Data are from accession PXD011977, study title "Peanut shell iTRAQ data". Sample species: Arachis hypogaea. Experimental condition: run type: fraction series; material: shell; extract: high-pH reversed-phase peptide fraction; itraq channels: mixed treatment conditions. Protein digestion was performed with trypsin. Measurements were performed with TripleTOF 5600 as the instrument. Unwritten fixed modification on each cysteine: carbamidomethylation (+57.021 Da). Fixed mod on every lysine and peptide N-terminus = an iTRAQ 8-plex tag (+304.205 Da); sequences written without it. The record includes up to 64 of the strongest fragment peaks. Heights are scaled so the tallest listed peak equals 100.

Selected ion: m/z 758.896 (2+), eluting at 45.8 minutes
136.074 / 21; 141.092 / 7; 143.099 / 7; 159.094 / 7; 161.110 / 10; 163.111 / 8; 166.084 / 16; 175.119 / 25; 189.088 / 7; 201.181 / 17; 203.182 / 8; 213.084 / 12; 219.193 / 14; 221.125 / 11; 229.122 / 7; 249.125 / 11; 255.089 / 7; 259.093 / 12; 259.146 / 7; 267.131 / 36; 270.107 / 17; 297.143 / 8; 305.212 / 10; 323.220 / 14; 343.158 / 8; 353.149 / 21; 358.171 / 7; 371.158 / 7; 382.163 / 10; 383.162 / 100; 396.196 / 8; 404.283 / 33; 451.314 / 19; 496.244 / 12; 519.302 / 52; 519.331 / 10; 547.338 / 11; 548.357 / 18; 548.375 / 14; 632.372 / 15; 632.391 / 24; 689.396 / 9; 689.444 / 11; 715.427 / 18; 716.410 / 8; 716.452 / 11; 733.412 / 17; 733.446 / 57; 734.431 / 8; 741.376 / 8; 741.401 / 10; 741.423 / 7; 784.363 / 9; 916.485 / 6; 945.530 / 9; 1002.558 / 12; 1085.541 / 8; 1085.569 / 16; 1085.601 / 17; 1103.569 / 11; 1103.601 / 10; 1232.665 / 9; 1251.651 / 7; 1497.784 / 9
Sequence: VDLTPDGTFTF
Probability correct: 0.99
Explained intensity: 35% | Bonds covered: 9 of 10 | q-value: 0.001 | Observed mass: 1515.777 Da | Termini: one end was not made by the enzyme | Residues the ladder does not order: P5-D6
Assignments: 166.084 -> y(1); 249.125 -> y(2)-H2O; 267.131 -> y(2); 305.212 -> cleaved tag; 371.158 -> TPDG internal; 396.196 -> y(3)-H2O; 404.283 -> b(1); 519.302 -> b(2); 632.391 -> b(3); 715.427 -> b(4)-H2O; 733.446 -> b(4); 784.363 -> y(7); 945.530 -> b(6); 1002.558 -> b(7); 1085.569 -> b(8)-H2O; 1103.601 -> b(8); 1232.665 -> b(9)-H2O